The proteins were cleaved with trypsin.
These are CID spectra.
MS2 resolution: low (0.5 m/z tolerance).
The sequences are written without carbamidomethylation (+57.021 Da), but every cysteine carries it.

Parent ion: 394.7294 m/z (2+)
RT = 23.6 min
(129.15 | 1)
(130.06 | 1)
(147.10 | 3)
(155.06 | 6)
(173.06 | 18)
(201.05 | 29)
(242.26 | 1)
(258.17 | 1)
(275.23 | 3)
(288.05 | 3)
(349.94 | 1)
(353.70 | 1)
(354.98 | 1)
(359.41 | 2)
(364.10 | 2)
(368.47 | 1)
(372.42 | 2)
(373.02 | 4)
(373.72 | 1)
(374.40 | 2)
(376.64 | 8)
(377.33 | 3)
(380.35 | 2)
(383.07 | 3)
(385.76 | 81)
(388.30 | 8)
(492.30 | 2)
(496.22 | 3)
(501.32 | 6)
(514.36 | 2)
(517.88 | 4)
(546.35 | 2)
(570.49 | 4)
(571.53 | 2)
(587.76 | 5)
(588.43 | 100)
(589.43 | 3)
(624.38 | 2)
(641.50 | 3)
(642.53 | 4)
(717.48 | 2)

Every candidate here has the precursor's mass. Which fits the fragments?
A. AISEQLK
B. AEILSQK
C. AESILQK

Final answer: C, AESILQK.

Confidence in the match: 0.99
Peak identities: [(147.10, "y1"), (173.06, "a2"), (201.05, "b2"), (275.23, "y2"), (288.05, "b3"), (359.41, "y6^2+"), (385.76, "precursor-H2O^2+"), (388.30, "y3"), (496.22, "b5-H2O"), (501.32, "y4"), (570.49, "y5-H2O"), (571.53, "y5-H2O 13C"), (588.43, "y5"), (589.43, "y5 13C"), (624.38, "b6-H2O"), (642.53, "b6"), (717.48, "y6")]